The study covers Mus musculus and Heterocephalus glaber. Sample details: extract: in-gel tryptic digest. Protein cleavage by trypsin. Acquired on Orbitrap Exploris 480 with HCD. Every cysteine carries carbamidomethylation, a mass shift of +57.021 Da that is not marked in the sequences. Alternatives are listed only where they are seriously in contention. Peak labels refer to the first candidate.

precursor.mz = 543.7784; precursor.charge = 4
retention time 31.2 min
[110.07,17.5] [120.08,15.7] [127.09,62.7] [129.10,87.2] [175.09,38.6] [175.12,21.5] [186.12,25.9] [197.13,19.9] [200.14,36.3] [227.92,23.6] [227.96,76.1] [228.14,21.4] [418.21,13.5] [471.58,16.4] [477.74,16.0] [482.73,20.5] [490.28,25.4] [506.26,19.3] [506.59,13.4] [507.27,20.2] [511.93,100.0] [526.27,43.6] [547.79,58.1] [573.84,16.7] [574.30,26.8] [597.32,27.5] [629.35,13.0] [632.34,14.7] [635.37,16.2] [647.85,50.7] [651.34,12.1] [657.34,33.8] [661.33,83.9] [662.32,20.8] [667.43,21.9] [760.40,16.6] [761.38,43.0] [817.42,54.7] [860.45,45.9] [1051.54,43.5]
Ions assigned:
mz,ion
175.12,y1
418.21,y3
574.30,y5
661.33,y6
760.40,y7
817.42,y8
477.74,y9²⁺
1051.54,y10
526.27,y10²⁺
657.34,y18³⁺
471.58,b13³⁺
175.09,a2
110.07,imm(H)
120.08,imm(F)
ID: AMGKEDFTKIPHGVSGVQDR, probable
Calculated mass: 2171.0793 Da; Precursor error: +2.4 ppm; Share of listed intensity explained: 33%; Backbone bonds with an ion: 9 of 19; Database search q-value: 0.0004